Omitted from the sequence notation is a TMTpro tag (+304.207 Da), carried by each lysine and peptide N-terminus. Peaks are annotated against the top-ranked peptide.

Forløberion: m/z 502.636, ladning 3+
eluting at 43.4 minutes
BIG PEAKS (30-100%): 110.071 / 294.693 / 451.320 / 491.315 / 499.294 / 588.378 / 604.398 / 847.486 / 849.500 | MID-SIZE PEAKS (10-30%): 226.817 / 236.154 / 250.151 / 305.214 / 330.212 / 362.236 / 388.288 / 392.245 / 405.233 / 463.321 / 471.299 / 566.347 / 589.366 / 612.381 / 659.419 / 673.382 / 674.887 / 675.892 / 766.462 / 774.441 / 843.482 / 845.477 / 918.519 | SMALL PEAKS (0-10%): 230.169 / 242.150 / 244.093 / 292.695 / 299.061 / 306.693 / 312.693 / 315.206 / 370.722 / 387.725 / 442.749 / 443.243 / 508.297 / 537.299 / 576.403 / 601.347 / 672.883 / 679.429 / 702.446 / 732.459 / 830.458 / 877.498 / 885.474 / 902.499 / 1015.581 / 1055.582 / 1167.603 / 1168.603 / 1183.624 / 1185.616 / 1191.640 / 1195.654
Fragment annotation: 110.071 imm H, 242.150 internal IQ, 244.093 internal QD, 294.693 y2^2, 305.214 tag ion, 330.212 y3^2, 387.725 y4^2, 392.245 b1, 442.749 y5-H2O^2, 443.243 y5-NH3^2, 451.320 y1, 463.321 a2, 491.315 b2, 499.294 y6-H2O^2, 508.297 y6^2, 576.403 a3, 588.378 y2, 604.398 b3, 659.419 y3, 732.459 b4, 774.441 y4, 830.458 b5-NH3, 847.486 b5, 885.474 y5-NH3, 902.499 y5, 918.519 b6, 1015.581 y6, 1055.582 b7
Potential peptides:
1. SVIQDAHK, probability 0.99
Monoisotopic mass: 1504.8859 Da; From protein: 2-nitropropane dioxygenase (Bd2156, Q6ML62); Position in protein: 108-115; Measured neutral mass: 1504.886 Da

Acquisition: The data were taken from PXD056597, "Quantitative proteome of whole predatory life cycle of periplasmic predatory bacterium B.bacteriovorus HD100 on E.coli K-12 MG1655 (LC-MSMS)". The biological source of the sample is Bdellovibrio bacteriovorus HD100. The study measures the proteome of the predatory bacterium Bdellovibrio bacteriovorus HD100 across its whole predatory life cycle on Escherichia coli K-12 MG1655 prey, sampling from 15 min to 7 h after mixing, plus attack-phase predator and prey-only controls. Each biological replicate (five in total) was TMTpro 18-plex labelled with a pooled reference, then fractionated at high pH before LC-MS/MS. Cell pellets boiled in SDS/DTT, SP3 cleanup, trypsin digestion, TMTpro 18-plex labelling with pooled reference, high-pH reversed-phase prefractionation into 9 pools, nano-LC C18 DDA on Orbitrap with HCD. Experimental condition: strain: HD100 and K-12 MG1655; material: cell pellet; genotype: wild type; medium: Ca/HEPES buffer. Proteolysis: trypsin. Note that the instrument was Orbitrap Fusion Lumos.